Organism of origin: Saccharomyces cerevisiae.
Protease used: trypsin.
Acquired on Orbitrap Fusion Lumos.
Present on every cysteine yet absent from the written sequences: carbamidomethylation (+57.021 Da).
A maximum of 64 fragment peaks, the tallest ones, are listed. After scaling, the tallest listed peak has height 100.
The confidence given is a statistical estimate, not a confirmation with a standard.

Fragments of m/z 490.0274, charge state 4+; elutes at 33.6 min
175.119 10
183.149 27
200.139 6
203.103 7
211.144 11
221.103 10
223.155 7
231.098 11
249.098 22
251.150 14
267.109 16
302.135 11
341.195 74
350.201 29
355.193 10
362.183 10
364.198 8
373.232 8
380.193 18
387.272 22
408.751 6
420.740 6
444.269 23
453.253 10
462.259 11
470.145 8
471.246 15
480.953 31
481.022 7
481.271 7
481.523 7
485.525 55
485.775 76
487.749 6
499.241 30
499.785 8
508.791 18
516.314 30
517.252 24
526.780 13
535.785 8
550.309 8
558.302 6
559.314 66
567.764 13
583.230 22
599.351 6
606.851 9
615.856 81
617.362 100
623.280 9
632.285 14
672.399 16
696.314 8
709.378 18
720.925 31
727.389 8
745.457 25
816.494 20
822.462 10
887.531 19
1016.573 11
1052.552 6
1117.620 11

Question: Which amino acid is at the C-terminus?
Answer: Arginine, written R.

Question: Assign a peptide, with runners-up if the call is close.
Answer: EHIHPIITEAAKTELVR
Match probability: 99%
Other contenders: nothing close

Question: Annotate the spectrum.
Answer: y1 (175.119); internal PI-CO (183.149); internal AK (200.139); internal TE-CO (203.103); internal PI (211.144); internal HI-CO (223.155); internal TE (231.098); b2-H2O (249.098); internal HI (251.150); b2 (267.109); internal TEA (302.135); b6-H2O^2 (355.193); b3-H2O (362.183); b6^2 (364.198); y6^2 (373.232); b3 (380.193); y3 (387.272); y7^2 (408.751); b7^2 (420.740); y8^2 (444.269); b8-H2O^2 (462.259); y13^3 (480.953); parent-H2O^4 (485.525); parent-NH3^4 (485.775); b4-H2O (499.241); y9-H2O^2 (499.785); y9^2 (508.791); y4 (516.314); b4 (517.252); b9-H2O^2 (526.780); b9^2 (535.785); y10-H2O^2 (550.309); y10^2 (559.314); y5-H2O (599.351); y11-H2O^2 (606.851); y11^2 (615.856); y5 (617.362); y12^2 (672.399); b6-H2O (709.378); y13^2 (720.925); b6 (727.389); y6 (745.457); y7 (816.494); b7-H2O (822.462); y8 (887.531); y9 (1016.573); b9-H2O (1052.552); y10 (1117.620)

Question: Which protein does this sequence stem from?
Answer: DNA replication licensing factor MCM4 (MCM4, P30665), residues 756 to 772.

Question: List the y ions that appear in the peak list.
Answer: y1, y3, y4, y5, y6, y7, y8, y9, y10, y11, y12 and y13.

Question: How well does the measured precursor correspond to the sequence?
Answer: Using the theoretical m/z of 490.0271, one obtains an error of +0.6 ppm.

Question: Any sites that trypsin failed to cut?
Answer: The chain stayed uncut after K12, which makes 1.